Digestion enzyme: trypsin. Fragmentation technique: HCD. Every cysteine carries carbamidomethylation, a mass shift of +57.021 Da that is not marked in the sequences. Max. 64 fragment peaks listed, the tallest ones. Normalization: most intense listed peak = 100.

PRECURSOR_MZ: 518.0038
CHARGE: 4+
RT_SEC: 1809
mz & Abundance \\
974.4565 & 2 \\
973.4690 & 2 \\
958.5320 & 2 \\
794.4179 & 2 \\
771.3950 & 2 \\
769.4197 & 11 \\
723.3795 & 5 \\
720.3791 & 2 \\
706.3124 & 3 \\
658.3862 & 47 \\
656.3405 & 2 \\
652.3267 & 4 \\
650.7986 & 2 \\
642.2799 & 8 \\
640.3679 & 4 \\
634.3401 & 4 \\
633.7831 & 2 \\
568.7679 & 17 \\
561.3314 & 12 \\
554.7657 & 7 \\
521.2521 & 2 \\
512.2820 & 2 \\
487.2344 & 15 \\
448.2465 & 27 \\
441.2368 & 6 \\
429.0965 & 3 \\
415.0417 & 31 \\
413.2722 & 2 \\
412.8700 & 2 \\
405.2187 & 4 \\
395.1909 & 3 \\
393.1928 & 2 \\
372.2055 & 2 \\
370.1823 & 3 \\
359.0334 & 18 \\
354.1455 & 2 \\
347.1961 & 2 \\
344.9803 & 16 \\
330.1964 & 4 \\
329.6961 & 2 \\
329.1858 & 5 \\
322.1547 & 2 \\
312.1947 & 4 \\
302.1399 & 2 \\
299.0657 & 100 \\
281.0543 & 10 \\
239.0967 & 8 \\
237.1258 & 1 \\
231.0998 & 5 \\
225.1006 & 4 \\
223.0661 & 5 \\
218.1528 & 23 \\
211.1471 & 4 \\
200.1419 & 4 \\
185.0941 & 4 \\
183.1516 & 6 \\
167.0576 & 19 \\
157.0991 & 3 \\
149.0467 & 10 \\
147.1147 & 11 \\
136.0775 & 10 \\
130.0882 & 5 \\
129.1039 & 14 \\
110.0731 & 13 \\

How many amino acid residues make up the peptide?
Length: 18 residues.

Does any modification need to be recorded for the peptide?
Yes, it is modified: oxidation on M11.

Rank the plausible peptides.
{"PSHAQLHSDYM(ox)QPLTEAK": "secure, 99%"}

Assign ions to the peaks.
{"imm H": 110.0731, "y_1-H2O+": 129.1039, "y_1-NH3+": 130.0882, "imm Y": 136.0775, "y_1+": 147.1147, "a_2+": 157.0991, "internal PL-CO": 183.1516, "b_2+": 185.0941, "y_2-H2O+": 200.1419, "internal PL": 211.1471, "y_2+": 218.1528, "internal SH": 225.1006, "internal TE": 231.0998, "internal TEA": 302.1399, "internal PLT": 312.1947, "b_3+": 322.1547, "y_3-H2O+": 329.1858, "y_6++": 329.6961, "y_3+": 347.1961, "b_4+": 393.1928, "internal PLTE": 441.2368, "y_4+": 448.2465, "b_9++": 487.2344, "b_5+": 521.2521, "y_5+": 561.3314, "b_10++": 568.7679, "b_6+": 634.3401, "y_6-H2O+": 640.3679, "b_11++": 642.2799, "y_6+": 658.3862, "b_12++": 706.3124, "y_7-NH3+": 769.4197, "b_7+": 771.3950, "b_9+": 973.4690}

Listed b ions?
b2, b3, b4, b5, b6, b7, b9, b10, b11 and b12.

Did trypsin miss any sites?
Zero missed sites.